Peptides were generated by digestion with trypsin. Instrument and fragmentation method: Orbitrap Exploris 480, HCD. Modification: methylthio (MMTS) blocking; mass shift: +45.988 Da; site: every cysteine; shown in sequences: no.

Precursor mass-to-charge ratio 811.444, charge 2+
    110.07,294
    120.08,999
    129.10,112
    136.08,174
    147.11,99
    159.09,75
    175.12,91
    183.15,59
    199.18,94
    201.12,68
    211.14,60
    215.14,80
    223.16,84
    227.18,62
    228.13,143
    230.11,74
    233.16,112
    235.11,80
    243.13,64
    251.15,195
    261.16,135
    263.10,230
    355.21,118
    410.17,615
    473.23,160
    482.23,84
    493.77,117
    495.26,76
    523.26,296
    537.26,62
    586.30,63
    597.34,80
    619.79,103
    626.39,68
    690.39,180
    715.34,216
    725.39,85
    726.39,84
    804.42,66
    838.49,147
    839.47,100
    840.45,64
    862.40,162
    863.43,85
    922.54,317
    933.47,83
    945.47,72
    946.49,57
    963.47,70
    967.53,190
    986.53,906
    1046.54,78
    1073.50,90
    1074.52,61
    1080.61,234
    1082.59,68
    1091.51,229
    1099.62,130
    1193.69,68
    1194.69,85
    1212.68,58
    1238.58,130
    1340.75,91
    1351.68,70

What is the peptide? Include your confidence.
DFFLLPAQPM(+15.99)ISVK (99%)

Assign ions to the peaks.
- 120.08: imm. F
- 986.53: y(9)
- 410.17: b(3)
- 523.26: b(4)
- 263.10: b(2)
- 690.39: y(6)
- 261.16: int. FL
- 1099.62: y(10)
- 493.77: y(9)++
- 129.10: y(1)-H2O
- 233.16: int. FL-CO
- 147.11: y(1)
- 199.18: int. LL-CO
- 1194.69: y(11)-H2O
- 235.11: a(2)
- 495.26: a(4)
- 201.12: int. IS
- 1082.59: y(10)-NH3
- 804.42: b(7)
- 227.18: int. LL
- 211.14: int. LP
- 183.15: int. LP-CO

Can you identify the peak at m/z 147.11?
Identity of m/z 147.11: y(1) - the last residue (K), charge 1+.

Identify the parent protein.
Kynurenine 3-monooxygenase (Kmo, O88867), residues 276 to 289.